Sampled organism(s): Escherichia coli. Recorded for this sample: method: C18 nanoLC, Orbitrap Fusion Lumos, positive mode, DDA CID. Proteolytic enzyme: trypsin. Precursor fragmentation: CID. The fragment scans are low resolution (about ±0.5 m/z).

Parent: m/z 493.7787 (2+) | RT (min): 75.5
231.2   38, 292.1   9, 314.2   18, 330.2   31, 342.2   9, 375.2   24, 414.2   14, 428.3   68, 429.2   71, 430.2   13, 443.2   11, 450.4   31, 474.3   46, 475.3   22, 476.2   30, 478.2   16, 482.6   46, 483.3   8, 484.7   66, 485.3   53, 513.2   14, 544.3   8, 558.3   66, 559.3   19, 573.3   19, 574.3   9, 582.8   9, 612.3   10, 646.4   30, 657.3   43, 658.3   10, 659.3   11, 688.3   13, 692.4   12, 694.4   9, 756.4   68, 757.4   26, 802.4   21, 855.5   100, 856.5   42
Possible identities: {"GAQATDIVVL": 0.99}
Modified residues: none
Molecular formula: C43H75N11O15
Mass error: -1.6 ppm
Share of listed intensity explained: 54%
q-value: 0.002
Protein's organism: Escherichia coli
Observed mass: 985.543 Da
Matched peaks:
231.2   38 (y2), 292.1   9 (?), 314.2   18 (?), 330.2   31 (y3), 342.2   9 (?), 375.2   24 (?), 414.2   14 (?), 428.3   68 (?), 429.2   71 (b5), 430.2   13 (b5 13C), 443.2   11 (y4), 450.4   31 (?), 474.3   46 (?), 475.3   22 (?), 476.2   30 (?), 478.2   16 (?), 482.6   46 (?), 483.3   8 (?), 484.7   66 (precursor-H2O++), 485.3   53 (?), 513.2   14 (?), 544.3   8 (b6), 558.3   66 (y5), 559.3   19 (y5 13C), 573.3   19 (?), 574.3   9 (?), 582.8   9 (?), 612.3   10 (?), 646.4   30 (?), 657.3   43 (b7), 658.3   10 (b7 13C), 659.3   11 (y6), 688.3   13 (?), 692.4   12 (?), 694.4   9 (?), 756.4   68 (b8), 757.4   26 (b8 13C), 802.4   21 (?), 855.5   100 (b9), 856.5   42 (b9 13C)